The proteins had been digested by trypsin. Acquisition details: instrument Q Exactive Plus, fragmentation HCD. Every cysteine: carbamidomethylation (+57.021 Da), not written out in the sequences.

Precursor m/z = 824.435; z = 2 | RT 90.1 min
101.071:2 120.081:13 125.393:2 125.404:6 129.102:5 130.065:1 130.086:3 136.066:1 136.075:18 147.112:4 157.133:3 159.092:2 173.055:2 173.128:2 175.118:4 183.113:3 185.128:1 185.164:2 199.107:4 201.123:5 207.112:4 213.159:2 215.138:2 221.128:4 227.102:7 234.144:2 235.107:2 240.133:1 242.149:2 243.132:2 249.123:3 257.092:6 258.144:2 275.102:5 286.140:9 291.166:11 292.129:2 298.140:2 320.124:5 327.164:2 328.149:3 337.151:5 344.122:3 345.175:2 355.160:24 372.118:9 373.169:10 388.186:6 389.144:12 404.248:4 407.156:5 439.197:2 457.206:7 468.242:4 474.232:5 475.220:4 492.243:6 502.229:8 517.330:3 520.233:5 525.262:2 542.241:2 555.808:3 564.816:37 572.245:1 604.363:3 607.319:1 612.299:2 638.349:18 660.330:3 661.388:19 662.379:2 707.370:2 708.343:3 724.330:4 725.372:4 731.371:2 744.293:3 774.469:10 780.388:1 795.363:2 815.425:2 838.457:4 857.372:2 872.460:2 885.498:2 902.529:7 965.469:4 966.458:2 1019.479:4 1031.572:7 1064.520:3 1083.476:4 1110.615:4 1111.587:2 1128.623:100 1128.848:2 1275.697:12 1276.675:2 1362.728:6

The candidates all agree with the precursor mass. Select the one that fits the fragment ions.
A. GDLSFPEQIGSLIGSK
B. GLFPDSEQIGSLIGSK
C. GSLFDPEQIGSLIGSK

GDLSFPEQIGSLIGSK, choice A. Matching the b and y ions to the spectrum gives 19 for A, 10 for B and 14 for C.

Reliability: 99%
Ion assignments: y1+ (147.11), y2+ (234.14), y3+ (291.17), y4+ (404.25), y5+ (517.33), y6+ (604.36), y7+ (661.39), y8+ (774.47), y9+ (902.53), y10+ (1031.57), y11+ (1128.62), y11++ (564.82), y12+ (1275.70), y12++ (638.35), y13+ (1362.73), b2+ (173.06), b3+ (286.14), b4+ (373.17), b5+ (520.23), y1-H2O+ (129.10), y1-NH3+ (130.09), y9-NH3+ (885.50), y11-H2O+ (1110.62), y11-NH3+ (1111.59), y11-H2O++ (555.81), b4-H2O+ (355.16), b5-H2O+ (502.23), b8-NH3+ (857.37), a3+ (258.14), a4+ (345.18), a5+ (492.24), parent-H2O++ (815.43), internal-LS-CO (173.13), internal-LS-H2O (183.11), internal-PE-CO (199.11), internal-LS (201.12), internal-SF-CO (207.11), internal-PE (227.10), internal-SF (235.11), internal-QI (242.15), internal-PEQI (468.24), internal-PEQIG (525.26), internal-PEQIGS (612.30), Imm-Q (101.07), Imm-F (120.08)